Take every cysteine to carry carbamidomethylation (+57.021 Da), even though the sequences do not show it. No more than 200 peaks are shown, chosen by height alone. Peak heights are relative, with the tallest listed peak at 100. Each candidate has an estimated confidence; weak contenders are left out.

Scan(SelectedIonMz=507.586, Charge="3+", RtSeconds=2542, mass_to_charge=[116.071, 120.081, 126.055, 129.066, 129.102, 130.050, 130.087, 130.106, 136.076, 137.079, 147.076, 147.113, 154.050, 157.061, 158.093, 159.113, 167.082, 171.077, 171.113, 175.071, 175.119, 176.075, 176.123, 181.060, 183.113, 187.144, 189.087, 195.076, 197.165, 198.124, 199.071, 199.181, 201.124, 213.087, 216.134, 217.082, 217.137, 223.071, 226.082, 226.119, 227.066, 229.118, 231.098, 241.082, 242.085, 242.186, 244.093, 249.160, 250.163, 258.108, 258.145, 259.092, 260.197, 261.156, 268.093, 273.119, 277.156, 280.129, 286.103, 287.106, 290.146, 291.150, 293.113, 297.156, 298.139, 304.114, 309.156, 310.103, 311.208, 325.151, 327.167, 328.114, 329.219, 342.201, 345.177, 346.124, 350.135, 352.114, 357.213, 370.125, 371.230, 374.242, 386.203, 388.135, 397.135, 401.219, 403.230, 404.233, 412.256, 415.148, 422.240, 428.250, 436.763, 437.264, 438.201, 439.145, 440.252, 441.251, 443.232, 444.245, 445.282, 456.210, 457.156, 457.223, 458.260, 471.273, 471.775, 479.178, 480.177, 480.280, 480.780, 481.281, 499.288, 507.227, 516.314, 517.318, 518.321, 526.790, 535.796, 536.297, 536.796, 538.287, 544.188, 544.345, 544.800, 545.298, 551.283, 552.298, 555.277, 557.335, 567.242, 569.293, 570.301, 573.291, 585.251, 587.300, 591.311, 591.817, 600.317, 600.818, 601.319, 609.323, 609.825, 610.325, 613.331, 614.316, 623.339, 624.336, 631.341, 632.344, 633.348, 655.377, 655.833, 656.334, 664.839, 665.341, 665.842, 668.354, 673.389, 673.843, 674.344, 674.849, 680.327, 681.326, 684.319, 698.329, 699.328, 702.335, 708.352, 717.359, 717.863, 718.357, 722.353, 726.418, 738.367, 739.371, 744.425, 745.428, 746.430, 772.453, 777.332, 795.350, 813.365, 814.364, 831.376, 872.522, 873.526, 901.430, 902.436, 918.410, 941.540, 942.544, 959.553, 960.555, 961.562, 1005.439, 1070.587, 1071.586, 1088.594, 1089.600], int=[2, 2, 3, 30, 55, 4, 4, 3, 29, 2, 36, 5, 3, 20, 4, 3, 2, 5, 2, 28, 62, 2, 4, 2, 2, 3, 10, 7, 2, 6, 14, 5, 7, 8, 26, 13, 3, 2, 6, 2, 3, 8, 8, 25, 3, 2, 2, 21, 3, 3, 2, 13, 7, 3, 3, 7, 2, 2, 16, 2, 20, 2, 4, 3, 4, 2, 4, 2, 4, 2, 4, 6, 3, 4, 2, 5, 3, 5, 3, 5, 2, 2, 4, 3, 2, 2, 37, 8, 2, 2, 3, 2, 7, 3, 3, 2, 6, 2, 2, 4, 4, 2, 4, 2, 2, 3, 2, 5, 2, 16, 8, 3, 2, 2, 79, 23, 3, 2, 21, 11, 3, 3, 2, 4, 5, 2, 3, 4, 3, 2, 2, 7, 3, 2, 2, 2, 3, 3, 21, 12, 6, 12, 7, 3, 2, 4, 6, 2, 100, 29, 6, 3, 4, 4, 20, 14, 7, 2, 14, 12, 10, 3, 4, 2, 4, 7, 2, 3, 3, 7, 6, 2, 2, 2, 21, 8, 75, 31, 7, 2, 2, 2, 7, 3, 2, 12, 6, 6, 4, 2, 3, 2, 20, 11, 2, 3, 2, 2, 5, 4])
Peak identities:
- y1 +R, 175.119
- y2 +D, 290.146
- y3 +L, 403.230
- y4 +L, 516.314
- y5 +D, 631.341
- y6 +I, 744.425
- y7 +K, 872.522
- y7(2+), 436.763
- y8 +S, 959.553
- y8(2+), 480.280
- y9 +E, 1088.594
- y9(2+), 544.800
- y10(2+) +E, 609.323
- y11(2+) +E, 673.843
- y12(2+) +S, 717.359
- b2 +SS, 175.071
- b3 +E, 304.114
- b7, 777.332
- b9 +ID, 1005.439
- y1-NH3, 158.093
- y2-NH3, 273.119
- y3-NH3, 386.203
- y4-NH3, 499.288
- y5-H2O, 613.331
- y5-NH3, 614.316
- y6-H2O, 726.418
- y7-NH3(2+), 428.250
- y8-H2O, 941.540
- y8-H2O(2+), 471.273
- y9-H2O, 1070.587
- y9-H2O(2+), 535.796
- y10-H2O(2+), 600.317
- y11-H2O(2+), 664.839
- y12-H2O(2+), 708.352
- b2-H2O, 157.061
- b3-H2O, 286.103
- b4-H2O, 415.148
- b5-H2O, 544.188
- a2, 147.076
- int SE-CO, 189.087
- int SK-H2O, 198.124
- int SE-H2O, 199.071
- int ID-CO, 201.124
- int SK, 216.134
- int SE, 217.082
- int ID, 229.118
- int EE-CO, 231.098
- int EE-H2O, 241.082
- int KI, 242.186
- int EE, 259.092
- int SKI-H2O, 311.208
- int ESK-H2O, 327.167
- int SEE-H2O, 328.114
- int SKI, 329.219
- int IDL, 342.201
- int ESK, 345.177
- int SEE, 346.124
- int KID, 357.213
- int EEE-H2O, 370.125
- int EEE, 388.135
- int SKID, 444.245
- int ESKI, 458.260
- b2+i, 176.075
- y1+i, 176.123
- int SK+i, 217.137
- int EE-H2O+i, 242.085
- b3-H2O+i, 287.106
- y2+i, 291.150
- y3+i, 404.233
- y7(2+)+i, 437.264
- y8-H2O(2+)+i, 471.775
- y8(2+)+i, 480.780
- y8(2+)+2i, 481.281
- y4+i, 517.318
- y4+2i, 518.321
- y9-H2O(2+)+i, 536.297
- y9-H2O(2+)+2i, 536.796
- y9(2+)+i, 545.298
- y10-H2O(2+)+i, 600.818
- y10-H2O(2+)+2i, 601.319
- y10(2+)+i, 609.825
- y10(2+)+2i, 610.325
- y5+i, 632.344
- y5+2i, 633.348
- y11-H2O(2+)+i, 665.341
- y11-H2O(2+)+2i, 665.842
- y11(2+)+i, 674.344
- y11(2+)+2i, 674.849
- y12(2+)+i, 717.863
- y6+i, 745.428
- y6+2i, 746.430
- y7+i, 873.526
- y8-H2O+i, 942.544
- y8+i, 960.555
- y8+2i, 961.562
- y9-H2O+i, 1071.586
- y9+i, 1089.600
Candidates:
#1 SSEEESKIDLLDR (confidence 99%)
Mods: none; Calculated monoisotopic mass: 1519.7366 Da; Share of listed intensity explained: 70%; Source protein: Tyrosine--tRNA ligase, cytoplasmic (YARS1, P54577); Organism: Homo sapiens

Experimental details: The sample comes from Homo sapiens. These are HCD spectra.